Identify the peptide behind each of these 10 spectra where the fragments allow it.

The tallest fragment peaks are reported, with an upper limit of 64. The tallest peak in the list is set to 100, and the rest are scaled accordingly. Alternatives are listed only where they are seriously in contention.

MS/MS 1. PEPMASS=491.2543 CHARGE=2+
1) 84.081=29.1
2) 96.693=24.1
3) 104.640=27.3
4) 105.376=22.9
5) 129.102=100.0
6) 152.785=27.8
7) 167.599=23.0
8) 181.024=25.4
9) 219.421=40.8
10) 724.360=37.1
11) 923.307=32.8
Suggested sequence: no confident match

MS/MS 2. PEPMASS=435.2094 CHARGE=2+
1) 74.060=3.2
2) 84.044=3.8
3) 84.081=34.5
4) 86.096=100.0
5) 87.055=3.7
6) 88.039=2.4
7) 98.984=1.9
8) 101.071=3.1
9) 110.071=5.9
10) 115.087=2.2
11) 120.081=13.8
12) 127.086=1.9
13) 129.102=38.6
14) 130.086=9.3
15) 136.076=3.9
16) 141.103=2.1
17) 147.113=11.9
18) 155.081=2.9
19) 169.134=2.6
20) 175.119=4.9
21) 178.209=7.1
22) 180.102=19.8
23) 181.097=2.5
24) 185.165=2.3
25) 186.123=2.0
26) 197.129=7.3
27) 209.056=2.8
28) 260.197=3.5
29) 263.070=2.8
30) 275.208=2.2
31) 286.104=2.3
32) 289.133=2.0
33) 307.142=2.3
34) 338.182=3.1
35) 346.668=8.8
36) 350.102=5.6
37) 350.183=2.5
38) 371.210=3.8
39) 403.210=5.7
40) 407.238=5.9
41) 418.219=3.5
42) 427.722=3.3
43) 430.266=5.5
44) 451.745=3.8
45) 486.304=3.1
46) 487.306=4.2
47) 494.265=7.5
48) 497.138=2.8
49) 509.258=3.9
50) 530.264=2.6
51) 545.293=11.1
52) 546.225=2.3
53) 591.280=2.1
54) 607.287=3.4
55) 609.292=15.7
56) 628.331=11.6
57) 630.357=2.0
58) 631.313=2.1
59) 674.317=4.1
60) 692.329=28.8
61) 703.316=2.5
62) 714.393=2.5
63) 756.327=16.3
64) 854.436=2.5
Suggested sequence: IM[Oxidation]DSM[Oxidation]IK, 0.99
Explained peaks:
y1 +K	147.11
y2 +I	260.20
y4 +SM[Oxidation]	494.27
y5 +D	609.29
y6 +M[Oxidation]	756.33
y1-H2O	129.10
y1-NH3	130.09
y4-CH4SO	430.27
y5-CH4SO	545.29
y5-H2O	591.28
y6-CH4SO	692.33
b2-CH4SO	197.13
b5-CH4SO	546.23
p-CH4SO++	403.21
int(M[Oxidation]DS)	350.10
int(M[Oxidation]DSM[Oxidation])	497.14
Imm-K-NH3	84.08
Imm-L/I	86.10
Imm-D	88.04

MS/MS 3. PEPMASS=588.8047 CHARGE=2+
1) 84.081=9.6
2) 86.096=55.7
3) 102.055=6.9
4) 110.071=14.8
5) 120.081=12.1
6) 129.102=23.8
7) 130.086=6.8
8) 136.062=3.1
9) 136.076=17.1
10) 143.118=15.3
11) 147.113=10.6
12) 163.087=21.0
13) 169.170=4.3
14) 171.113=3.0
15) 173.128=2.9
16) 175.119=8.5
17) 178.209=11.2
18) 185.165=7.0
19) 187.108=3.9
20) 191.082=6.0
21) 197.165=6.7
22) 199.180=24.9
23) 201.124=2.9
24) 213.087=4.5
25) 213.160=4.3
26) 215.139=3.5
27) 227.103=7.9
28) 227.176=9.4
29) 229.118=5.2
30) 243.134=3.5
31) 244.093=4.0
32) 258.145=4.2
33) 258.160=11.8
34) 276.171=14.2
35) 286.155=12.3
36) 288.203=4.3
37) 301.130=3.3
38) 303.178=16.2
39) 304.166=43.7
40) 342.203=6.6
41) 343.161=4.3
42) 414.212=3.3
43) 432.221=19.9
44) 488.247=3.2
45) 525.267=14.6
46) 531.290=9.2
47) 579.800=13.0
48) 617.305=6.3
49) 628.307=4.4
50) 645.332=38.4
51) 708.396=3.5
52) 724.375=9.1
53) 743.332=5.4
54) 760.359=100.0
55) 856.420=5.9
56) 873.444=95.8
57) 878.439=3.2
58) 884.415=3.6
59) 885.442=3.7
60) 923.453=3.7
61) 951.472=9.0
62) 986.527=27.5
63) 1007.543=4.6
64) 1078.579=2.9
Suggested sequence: unassigned

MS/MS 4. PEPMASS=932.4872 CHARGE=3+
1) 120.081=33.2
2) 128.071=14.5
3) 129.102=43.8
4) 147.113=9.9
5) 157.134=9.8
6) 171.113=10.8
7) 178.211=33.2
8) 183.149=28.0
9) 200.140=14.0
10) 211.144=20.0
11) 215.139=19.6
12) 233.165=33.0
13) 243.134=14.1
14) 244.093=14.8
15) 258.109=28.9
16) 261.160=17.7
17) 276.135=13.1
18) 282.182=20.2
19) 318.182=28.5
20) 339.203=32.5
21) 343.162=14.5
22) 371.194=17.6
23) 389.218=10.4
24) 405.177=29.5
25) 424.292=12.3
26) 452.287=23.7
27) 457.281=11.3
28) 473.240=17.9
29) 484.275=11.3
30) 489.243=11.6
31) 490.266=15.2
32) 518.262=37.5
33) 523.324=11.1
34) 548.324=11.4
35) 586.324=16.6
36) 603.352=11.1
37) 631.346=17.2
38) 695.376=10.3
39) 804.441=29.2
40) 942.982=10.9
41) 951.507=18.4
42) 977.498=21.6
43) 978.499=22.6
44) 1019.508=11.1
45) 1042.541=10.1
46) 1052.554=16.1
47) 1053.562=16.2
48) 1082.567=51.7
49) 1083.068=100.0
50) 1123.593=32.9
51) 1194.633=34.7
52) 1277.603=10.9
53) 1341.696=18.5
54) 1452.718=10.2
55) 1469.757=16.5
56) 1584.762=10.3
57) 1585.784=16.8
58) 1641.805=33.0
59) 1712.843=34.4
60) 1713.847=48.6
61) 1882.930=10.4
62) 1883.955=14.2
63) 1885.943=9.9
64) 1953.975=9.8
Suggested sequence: LFGAEIPIAGIAGDQFAATFGQAC[Carbamidomethyl]LKK via the M+1 peak, 0.90
Explained peaks:
y1 +K	147.11
y4 +C[Carbamidomethyl]LK	548.32
y7 +GQA	804.44
y8 +F	951.51
y9 +T	1052.55
y10 +A	1123.59
y11 +A	1194.63
y12 +F	1341.70
y13 +Q	1469.76
y15 +GD	1641.81
y16 +A	1712.84
y18 +GI	1882.93
y19 +A	1953.98
y19++	977.50
y21++ +PI	1082.57
b2 +LF	261.16
b3 +G	318.18
b4 +A	389.22
b5 +E	518.26
b6 +I	631.35
y1-H2O	129.10
y13-NH3	1452.72
a2	233.17
a5	490.27
a6	603.35
int(GI)	171.11
int(IP-CO)	183.15
int(IP)	211.14
int(EI-CO)	215.14
int(EI)	243.13
int(DQ)	244.09
int(GAE)	258.11
int(QF)	276.14
int(PIA)	282.18
int(PIAG)	339.20
int(GAEI)	371.19
int(FGAE)	405.18
int(PIAGI)	452.29
int(PIAGIA)	523.32
Imm-F	120.08
y9 13C	1053.56
y21++ 13C	1083.07
y16 13C	1713.85
y18 13C	1883.96

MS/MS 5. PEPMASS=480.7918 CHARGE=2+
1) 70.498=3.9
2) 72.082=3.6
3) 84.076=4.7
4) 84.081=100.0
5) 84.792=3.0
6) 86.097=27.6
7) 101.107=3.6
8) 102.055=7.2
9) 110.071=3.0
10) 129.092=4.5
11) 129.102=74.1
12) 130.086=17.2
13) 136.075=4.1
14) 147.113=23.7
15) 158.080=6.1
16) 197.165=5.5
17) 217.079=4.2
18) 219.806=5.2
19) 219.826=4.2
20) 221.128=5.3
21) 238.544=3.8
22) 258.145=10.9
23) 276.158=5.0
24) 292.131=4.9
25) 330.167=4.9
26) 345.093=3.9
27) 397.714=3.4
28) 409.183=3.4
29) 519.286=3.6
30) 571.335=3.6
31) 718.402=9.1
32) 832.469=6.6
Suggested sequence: no peptide assigned

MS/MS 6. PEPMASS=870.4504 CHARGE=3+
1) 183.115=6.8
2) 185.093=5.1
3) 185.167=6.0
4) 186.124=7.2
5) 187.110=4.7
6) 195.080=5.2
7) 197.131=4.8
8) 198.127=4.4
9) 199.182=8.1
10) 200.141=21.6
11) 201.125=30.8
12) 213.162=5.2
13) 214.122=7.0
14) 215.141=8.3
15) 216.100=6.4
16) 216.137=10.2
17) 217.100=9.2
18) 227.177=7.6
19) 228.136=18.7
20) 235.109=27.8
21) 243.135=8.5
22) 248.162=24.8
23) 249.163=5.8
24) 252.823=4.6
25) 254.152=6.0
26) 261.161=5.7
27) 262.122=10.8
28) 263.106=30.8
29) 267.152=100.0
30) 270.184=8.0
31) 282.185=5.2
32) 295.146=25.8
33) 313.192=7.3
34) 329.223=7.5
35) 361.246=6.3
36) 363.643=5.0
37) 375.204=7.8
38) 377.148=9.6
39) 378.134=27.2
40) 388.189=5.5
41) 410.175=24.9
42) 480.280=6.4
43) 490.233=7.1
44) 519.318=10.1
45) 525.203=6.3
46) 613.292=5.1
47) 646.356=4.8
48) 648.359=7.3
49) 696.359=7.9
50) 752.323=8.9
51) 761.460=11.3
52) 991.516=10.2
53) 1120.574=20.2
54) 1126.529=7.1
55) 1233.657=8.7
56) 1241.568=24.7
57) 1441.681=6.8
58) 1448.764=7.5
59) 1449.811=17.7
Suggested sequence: no confident match

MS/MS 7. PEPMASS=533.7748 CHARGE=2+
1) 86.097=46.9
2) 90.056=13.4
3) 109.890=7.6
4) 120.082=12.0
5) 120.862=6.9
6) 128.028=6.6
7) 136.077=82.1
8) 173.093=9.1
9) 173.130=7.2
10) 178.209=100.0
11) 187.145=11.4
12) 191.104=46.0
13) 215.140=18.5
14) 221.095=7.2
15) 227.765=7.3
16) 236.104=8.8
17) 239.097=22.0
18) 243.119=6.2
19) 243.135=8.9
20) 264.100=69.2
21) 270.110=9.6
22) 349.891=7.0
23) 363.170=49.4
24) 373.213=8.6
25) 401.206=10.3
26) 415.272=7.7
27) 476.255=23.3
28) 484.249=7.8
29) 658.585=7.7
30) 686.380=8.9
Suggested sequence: unassigned

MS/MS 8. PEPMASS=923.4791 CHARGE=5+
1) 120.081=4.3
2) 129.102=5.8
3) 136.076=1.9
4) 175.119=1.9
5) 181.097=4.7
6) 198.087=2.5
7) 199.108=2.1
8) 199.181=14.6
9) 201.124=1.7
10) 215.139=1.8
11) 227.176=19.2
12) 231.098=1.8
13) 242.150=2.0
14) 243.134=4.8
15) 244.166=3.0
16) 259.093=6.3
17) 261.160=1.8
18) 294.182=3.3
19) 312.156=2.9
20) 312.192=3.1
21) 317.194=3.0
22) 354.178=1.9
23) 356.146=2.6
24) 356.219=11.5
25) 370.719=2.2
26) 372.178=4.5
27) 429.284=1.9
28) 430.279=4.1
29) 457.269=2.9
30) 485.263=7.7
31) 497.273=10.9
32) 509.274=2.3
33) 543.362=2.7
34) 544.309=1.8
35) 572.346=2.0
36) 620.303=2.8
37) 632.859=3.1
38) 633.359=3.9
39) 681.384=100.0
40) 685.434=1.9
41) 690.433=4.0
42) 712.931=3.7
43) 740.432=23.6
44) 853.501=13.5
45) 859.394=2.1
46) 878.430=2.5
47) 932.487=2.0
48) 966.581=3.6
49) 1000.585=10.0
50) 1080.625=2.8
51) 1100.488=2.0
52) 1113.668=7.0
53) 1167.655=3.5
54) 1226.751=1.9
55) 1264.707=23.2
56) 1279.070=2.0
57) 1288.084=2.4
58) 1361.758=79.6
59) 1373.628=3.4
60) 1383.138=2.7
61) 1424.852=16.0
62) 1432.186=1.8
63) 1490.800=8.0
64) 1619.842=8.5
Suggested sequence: unassigned

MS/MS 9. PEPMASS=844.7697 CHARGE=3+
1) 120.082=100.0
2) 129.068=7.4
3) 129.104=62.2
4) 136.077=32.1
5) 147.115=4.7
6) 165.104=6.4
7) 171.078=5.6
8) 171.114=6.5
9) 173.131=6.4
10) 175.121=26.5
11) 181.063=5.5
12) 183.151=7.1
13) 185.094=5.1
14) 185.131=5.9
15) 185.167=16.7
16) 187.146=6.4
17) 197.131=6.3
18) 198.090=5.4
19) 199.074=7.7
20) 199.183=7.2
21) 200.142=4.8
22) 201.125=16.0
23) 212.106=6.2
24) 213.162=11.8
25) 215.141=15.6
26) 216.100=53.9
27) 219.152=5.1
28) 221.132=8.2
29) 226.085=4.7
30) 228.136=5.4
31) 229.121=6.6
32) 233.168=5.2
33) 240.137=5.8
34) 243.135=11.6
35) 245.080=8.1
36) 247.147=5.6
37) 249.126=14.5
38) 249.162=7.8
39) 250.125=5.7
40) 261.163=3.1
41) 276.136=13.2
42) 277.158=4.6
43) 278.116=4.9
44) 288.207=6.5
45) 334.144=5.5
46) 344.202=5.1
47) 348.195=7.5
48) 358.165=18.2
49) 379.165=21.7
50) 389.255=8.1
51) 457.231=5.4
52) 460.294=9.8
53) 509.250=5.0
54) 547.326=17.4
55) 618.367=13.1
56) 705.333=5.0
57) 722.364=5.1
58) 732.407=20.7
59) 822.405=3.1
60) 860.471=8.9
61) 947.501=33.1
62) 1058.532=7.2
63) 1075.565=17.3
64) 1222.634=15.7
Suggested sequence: TNYLTFVLEDIFQSQNASATIR via the M+1 peak, 0.90
Explained peaks:
y1 +R	175.12
y2 +I	288.21
y3 +T	389.26
y4 +A	460.29
y5 +S	547.33
y6 +A	618.37
y7 +N	732.41
y8 +Q	860.47
y9 +S	947.50
y10 +Q	1075.57
y11 +F	1222.63
b2 +TN	216.10
b3 +Y	379.17
y10-NH3	1058.53
b2-H2O	198.09
b2-NH3	199.07
b6-H2O	722.36
b7-NH3	822.41
int(VL-CO)	185.17
int(LT-CO)	187.15
int(LT-H2O)	197.13
int(DI-CO)	201.13
int(VL)	213.16
int(LT)	215.14
int(FV-CO)	219.15
int(TF-CO)	221.13
int(DI)	229.12
int(IF-CO)	233.17
int(LE)	243.14
int(ED)	245.08
int(FV)	247.15
int(TF)	249.13
int(YL-CO)	249.16
int(NY-CO)	250.13
int(IF)	261.16
int(FQ)	276.14
int(YL)	277.16
int(NY)	278.12
int(TFV)	348.20
int(LED)	358.17
int(VLED)	457.23
Imm-F	120.08
Imm-Y	136.08

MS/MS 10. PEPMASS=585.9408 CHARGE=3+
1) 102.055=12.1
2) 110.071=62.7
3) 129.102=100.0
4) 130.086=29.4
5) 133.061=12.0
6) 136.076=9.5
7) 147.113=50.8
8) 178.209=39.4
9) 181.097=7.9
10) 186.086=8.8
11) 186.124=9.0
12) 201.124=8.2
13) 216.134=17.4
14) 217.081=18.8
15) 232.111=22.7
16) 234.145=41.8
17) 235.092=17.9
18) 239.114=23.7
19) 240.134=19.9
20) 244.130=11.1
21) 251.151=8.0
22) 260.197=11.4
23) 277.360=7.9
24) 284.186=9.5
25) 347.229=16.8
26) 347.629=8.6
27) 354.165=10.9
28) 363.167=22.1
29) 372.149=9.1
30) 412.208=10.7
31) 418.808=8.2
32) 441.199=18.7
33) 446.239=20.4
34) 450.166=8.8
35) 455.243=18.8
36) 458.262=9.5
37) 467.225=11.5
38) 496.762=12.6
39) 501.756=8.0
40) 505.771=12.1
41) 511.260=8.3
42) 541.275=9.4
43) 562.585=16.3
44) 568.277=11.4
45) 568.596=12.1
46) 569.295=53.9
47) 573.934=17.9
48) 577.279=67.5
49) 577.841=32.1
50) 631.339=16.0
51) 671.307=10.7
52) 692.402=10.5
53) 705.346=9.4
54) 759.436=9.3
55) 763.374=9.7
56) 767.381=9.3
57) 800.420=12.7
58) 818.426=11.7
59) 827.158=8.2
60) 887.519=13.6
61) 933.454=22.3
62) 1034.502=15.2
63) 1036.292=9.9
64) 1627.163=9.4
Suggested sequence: no peptide assigned

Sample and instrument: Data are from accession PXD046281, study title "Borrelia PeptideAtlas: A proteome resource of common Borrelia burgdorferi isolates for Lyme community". The sample was prepared from Borreliella burgdorferi. Proteome resource for common Borrelia burgdorferi isolates, built from total proteome, secretome and membrane proteome datasets of laboratory and infective isolates grown under different conditions. These runs cover B31 in stationary phase, surface-biotinylated membrane proteome of B31-5A4, and a high pH fractionated total proteome of B31-5A4.